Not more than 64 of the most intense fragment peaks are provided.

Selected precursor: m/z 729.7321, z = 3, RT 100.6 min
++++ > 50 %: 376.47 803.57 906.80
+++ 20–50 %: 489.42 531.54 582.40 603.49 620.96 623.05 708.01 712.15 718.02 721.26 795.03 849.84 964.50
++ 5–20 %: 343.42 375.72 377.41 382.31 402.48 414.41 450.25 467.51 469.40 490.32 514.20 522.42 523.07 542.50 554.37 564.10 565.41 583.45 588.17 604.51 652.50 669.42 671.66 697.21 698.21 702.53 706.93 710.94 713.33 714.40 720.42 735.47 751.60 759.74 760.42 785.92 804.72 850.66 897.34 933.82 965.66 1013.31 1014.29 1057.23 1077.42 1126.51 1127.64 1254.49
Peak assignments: y1 376.47 | y1 M+1 377.41 | y6²⁺ 467.51 | b4 469.40 | y2 489.42 | y2 M+1 490.32 | y7²⁺ 531.54 | a5 554.37 | b10²⁺ 564.10 | b5-NH3 565.41 | b5 582.40 | b5 M+1 583.45 | y8²⁺ 588.17 | y3 603.49 | y3 M+1 604.51 | y9²⁺ or b6-NH3 652.50 | b6 669.42 | b12²⁺ 671.66 | y12²⁺ 803.57 | b15²⁺ 849.84 | b16²⁺ 906.80
Matches:
#1 IINQISTNEIQSDQNLK[TMT6plex] (confident, 99%)
Formula: C90[13C]4H160N25[15N]O33 | Monoisotopic mass: 2186.1746 Da | Matched intensity: 47% | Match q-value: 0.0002 | Protein match: Angiopoietin-related protein 2 (Angptl2, Q9R045) | Protein positions: 233-249 | Taxon: Mus musculus | Neutral mass: 2186.174 Da | Order taken from the database: I1-Q4, T7-E9, D13-Q14

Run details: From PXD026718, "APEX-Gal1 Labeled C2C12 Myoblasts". The analysed material came from Mus musculus. The sample: strain: C2C12; material: myoblast cells; treatment: APEX-galectin-1 proximity labeling; extract: streptavidin enrichment of biotinylated proteins. Protein cleavage by trypsin. The instrument in this experiment was Orbitrap Fusion; ions were fragmented by CID. Fragments were measured at unit resolution, so match them within 0.5 m/z.